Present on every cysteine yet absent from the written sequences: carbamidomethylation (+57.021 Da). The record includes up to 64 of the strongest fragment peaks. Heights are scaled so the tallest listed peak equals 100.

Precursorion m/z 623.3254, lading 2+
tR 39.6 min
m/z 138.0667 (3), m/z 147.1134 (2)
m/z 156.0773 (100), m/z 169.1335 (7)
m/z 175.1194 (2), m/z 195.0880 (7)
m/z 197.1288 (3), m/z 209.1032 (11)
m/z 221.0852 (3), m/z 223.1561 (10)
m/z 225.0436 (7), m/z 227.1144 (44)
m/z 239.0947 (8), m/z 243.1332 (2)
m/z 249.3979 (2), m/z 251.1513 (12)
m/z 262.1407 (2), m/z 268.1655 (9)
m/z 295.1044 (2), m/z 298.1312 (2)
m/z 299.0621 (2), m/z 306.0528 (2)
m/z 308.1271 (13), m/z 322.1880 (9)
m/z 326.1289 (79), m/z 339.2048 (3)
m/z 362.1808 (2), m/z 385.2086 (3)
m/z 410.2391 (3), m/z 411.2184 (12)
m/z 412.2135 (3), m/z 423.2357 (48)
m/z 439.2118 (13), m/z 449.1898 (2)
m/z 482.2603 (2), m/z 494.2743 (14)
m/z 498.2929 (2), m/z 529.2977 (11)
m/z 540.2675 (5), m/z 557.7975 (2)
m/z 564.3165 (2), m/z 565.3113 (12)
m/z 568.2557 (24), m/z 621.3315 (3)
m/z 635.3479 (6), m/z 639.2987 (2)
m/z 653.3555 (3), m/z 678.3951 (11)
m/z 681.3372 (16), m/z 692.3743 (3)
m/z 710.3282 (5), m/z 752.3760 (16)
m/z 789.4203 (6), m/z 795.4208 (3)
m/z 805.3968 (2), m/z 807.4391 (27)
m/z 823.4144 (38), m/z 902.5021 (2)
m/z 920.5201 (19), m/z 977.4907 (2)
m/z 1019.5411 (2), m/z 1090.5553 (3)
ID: MGHIELAAPVAH (0.99)
Monoisotopic mass: 1244.6336 Da
Error: +2.1 ppm
Intensity explained: 86%
Bonds covered: 10 of 11
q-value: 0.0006
Protein: DNA-directed RNA polymerase subunit beta' (rpoC, Q57CP9)
Protein positions: 103-114
Organism: Brucella abortus
Termini: one end was not made by the enzyme
Marked peaks:
m/z 138.0667 (3) <y1-18>, m/z 147.1134 (2) <none>
m/z 156.0773 (100) <y1>, m/z 169.1335 (7) <int. PV-28>
m/z 175.1194 (2) <none>, m/z 195.0880 (7) <int. GH>
m/z 197.1288 (3) <int. PV>, m/z 209.1032 (11) <y2-18>
m/z 221.0852 (3) <none>, m/z 223.1561 (10) <int. HI-28>
m/z 225.0436 (7) <none>, m/z 227.1144 (44) <y2>
m/z 239.0947 (8) <none>, m/z 243.1332 (2) <int. IE>
m/z 249.3979 (2) <none>, m/z 251.1513 (12) <int. HI>
m/z 262.1407 (2) <none>, m/z 268.1655 (9) <int. APV>
m/z 295.1044 (2) <none>, m/z 298.1312 (2) <a3>
m/z 299.0621 (2) <none>, m/z 306.0528 (2) <none>
m/z 308.1271 (13) <none>, m/z 322.1880 (9) <none>
m/z 326.1289 (79) <b3>, m/z 339.2048 (3) <int. AAPV>
m/z 362.1808 (2) <none>, m/z 385.2086 (3) <int. ELAA>
m/z 410.2391 (3) <none>, m/z 411.2184 (12) <a4>
m/z 412.2135 (3) <b8^2+>, m/z 423.2357 (48) <y4>
m/z 439.2118 (13) <b4>, m/z 449.1898 (2) <none>
m/z 482.2603 (2) <none>, m/z 494.2743 (14) <y5>
m/z 498.2929 (2) <none>, m/z 529.2977 (11) <y10^2+>
m/z 540.2675 (5) <none>, m/z 557.7975 (2) <y11^2+>
m/z 564.3165 (2) <none>, m/z 565.3113 (12) <y6>
m/z 568.2557 (24) <b5>, m/z 621.3315 (3) <none>
m/z 635.3479 (6) <none>, m/z 639.2987 (2) <none>
m/z 653.3555 (3) <none>, m/z 678.3951 (11) <y7>
m/z 681.3372 (16) <b6>, m/z 692.3743 (3) <none>
m/z 710.3282 (5) <none>, m/z 752.3760 (16) <b7>
m/z 789.4203 (6) <y8-18>, m/z 795.4208 (3) <a8>
m/z 805.3968 (2) <b8-18>, m/z 807.4391 (27) <y8>
m/z 823.4144 (38) <b8>, m/z 902.5021 (2) <y9-18>
m/z 920.5201 (19) <y9>, m/z 977.4907 (2) <none>
m/z 1019.5411 (2) <b10>, m/z 1090.5553 (3) <none>

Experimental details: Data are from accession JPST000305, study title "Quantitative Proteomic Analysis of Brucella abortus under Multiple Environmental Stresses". The biological source of the sample is Brucella abortus. The sample: strain: 104-M; material: cells. Peptides were produced with trypsin as the protease. The instrument was Q Exactive.